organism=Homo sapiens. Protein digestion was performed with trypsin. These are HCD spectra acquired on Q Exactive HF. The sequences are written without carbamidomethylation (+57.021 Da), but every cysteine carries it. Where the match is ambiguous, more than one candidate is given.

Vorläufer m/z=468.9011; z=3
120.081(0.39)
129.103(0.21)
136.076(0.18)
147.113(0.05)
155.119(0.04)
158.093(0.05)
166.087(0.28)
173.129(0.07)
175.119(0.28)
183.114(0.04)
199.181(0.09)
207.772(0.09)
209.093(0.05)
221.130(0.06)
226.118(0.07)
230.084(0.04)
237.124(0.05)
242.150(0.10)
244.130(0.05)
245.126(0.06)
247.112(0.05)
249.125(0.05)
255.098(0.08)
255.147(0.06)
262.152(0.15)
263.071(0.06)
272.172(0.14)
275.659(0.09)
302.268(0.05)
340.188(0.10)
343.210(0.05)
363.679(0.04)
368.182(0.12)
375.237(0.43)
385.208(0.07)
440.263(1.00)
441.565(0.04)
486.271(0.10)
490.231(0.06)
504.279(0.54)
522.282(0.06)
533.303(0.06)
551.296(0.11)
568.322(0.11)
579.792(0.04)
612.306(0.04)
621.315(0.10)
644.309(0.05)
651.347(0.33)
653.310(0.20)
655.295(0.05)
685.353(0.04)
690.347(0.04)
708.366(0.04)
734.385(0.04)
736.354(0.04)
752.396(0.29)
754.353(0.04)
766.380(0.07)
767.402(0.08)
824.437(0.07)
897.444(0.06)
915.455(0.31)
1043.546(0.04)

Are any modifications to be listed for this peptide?
The answer is yes: oxidation on M2.

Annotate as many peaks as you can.
- imm. F, 120.081
- imm. Y, 136.076
- y1-NH3, 158.093
- y1, 175.119
- b2-CH4SO, 183.114
- TF-CO internal, 221.130
- y4-NH3²⁺, 244.130
- y2-NH3, 245.126
- b2, 247.112
- TF internal, 249.125
- y2, 262.152
- M(ox)D internal, 263.071
- y6-NH3²⁺, 368.182
- y3, 375.237
- y4-H2O, 486.271
- b4, 490.231
- y4, 504.279
- y8²⁺, 522.282
- y9²⁺, 579.792
- y10-CH4SO²⁺, 621.315
- y10-H2O²⁺, 644.309
- y5, 651.347
- y10²⁺, 653.310
- b6-CH4SO, 690.347
- y6-H2O, 734.385
- y6, 752.396
- b6, 754.353
- y7-H2O, 897.444
- y7, 915.455
- y8, 1043.546

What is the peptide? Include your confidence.
1) VM(ox)DKYTFELSR	0.99

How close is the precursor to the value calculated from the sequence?
m/z (calc) = 468.8991; error = +4.2 ppm.

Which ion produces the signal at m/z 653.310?
Identity of m/z 653.310: y10²⁺ - the last 10 residues (MDKYTFELSR), charge 2+.